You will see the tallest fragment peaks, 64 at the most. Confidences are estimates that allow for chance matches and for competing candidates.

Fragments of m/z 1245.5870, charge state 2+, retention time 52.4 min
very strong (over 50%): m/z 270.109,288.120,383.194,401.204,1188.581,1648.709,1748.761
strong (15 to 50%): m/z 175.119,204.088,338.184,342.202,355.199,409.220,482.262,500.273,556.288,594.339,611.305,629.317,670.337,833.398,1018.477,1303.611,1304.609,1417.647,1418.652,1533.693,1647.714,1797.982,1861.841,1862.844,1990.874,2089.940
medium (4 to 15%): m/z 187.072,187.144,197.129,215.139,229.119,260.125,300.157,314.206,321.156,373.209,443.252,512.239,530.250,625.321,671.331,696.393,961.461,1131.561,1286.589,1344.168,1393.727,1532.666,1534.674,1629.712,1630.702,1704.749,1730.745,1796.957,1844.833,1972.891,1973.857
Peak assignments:
175.119 y1
187.072 b2
187.144 internal TI-CO
197.129 internal TI-H2O
215.139 internal TI
229.119 internal VE
260.125 a3
270.109 b3-H2O
288.120 b3
314.206 internal TIV
321.156 y2-NH3
338.184 y2
342.202 internal IVE
373.209 a4
383.194 b4-H2O
401.204 b4
409.220 y3
443.252 internal TIVE
482.262 b5-H2O
500.273 b5
556.288 y4
611.305 b6-H2O
629.317 b6
670.337 y5
833.398 y6
961.461 y7
1018.477 y8
1131.561 y9
1188.581 y10
1286.589 y11-NH3
1303.611 y11
1304.609 y11 M+1
1417.647 y12
1532.666 y13
1629.712 y14-H2O
1630.702 y14-NH3
1647.714 y14
1648.709 y14 M+1
1730.745 y15-H2O
1748.761 y15
1844.833 y16-NH3
1861.841 y16
1862.844 y16 M+1
1972.891 y17-H2O
1973.857 y17-NH3
1990.874 y17
2089.940 y18
First choice: DATIVELTN[Deamidated]DNDGLGQYNFAYR [probable]; or DATIVELTNDN[Deamidated]DGLGQYNFAYR [unlikely]
Mods: deamidation on N9
Elemental formula: C108H160N28O40
Precursor mass error: +9.9 ppm
Intensity explained: 83%
Bonds covered: 20 of 21
Observed mass: 2489.159 Da

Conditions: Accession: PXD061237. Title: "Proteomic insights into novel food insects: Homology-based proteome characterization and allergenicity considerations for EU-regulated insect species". Digest: trypsin. Source instrument: Q Exactive HF.